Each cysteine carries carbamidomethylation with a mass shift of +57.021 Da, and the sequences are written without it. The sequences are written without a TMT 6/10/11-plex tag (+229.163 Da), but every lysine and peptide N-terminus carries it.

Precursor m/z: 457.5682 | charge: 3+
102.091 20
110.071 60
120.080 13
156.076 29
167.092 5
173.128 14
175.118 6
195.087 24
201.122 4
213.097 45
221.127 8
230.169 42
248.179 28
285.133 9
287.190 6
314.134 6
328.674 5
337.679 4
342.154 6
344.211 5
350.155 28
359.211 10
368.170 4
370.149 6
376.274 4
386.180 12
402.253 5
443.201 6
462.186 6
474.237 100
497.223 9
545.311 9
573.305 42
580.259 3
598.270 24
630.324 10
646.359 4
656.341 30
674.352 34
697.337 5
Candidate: EDVTVTFHGH - 0.99
Mods: only the fixed ones; Bond coverage: 9 of 9; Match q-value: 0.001; Protein: Peptidase M20 domain-containing protein 2 (NEMVEDRAFT_v1g239366, A7RMG7); Residues: 173-182; Protein's organism: Nematostella vectensis; Observed mass: 1369.683 Da; Cleavage: one end was not made by the enzyme
Peak labels:
102.091 20 none
110.071 60 immonium H
120.080 13 immonium F
156.076 29 y1
167.092 5 none
173.128 14 VT-CO internal
175.118 6 none
195.087 24 y2-H2O
201.122 4 VT internal
213.097 45 y2
221.127 8 none
230.169 42 whole tag
248.179 28 none
285.133 9 FH internal
287.190 6 none
314.134 6 none
328.674 5 none
337.679 4 none
342.154 6 FHG internal
344.211 5 none
350.155 28 y3
359.211 10 b1
368.170 4 TFH-H2O internal
370.149 6 none
376.274 4 none
386.180 12 TFH internal
402.253 5 none
443.201 6 TFHG internal
462.186 6 none
474.237 100 b2
497.223 9 y4
545.311 9 a3
573.305 42 b3
580.259 3 y5-H2O
598.270 24 y5
630.324 10 none
646.359 4 a4
656.341 30 b4-H2O
674.352 34 b4
697.337 5 y6

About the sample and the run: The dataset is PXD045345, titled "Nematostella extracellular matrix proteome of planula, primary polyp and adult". Sample species: Nematostella vectensis. Recorded for this sample: material: decellularized mesoglea (extracellular matrix). Proteins were subjected to digestion with trypsin. The data come from Q Exactive.